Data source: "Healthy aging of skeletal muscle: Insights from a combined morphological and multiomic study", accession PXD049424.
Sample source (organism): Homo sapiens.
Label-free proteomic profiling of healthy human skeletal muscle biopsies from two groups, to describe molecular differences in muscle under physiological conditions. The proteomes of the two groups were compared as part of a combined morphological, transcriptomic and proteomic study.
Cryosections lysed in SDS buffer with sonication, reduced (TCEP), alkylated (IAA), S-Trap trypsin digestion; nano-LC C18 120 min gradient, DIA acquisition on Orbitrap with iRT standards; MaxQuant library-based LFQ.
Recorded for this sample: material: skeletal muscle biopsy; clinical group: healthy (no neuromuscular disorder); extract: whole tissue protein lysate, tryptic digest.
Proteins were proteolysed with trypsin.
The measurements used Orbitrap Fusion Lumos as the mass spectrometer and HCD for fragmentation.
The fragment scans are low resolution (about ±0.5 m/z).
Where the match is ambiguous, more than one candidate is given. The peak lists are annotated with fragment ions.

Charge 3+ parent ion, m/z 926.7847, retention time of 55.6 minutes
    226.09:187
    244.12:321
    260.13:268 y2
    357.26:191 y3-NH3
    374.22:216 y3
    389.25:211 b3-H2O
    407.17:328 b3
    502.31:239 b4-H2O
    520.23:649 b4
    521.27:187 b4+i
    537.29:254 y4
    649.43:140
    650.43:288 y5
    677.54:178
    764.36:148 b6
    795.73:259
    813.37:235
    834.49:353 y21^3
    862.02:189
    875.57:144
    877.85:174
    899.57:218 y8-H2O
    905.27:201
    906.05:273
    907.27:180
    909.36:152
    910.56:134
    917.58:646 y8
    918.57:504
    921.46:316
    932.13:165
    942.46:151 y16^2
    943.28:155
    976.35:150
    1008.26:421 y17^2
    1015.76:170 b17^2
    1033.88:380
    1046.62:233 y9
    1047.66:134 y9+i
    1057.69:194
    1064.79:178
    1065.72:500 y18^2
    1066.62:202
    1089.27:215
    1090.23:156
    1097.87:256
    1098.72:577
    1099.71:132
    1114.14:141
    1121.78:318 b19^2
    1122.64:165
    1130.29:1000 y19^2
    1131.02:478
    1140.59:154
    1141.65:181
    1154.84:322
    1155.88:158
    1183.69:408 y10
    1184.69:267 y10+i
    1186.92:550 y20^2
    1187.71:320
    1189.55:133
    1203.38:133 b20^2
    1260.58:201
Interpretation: YDKIEDMAMM[Oxidation]THLHEPAVLYNLK
Match confidence: 50%
Runners-up: YDKIEDMAM[Oxidation]MTHLHEPAVLYNLK, 40%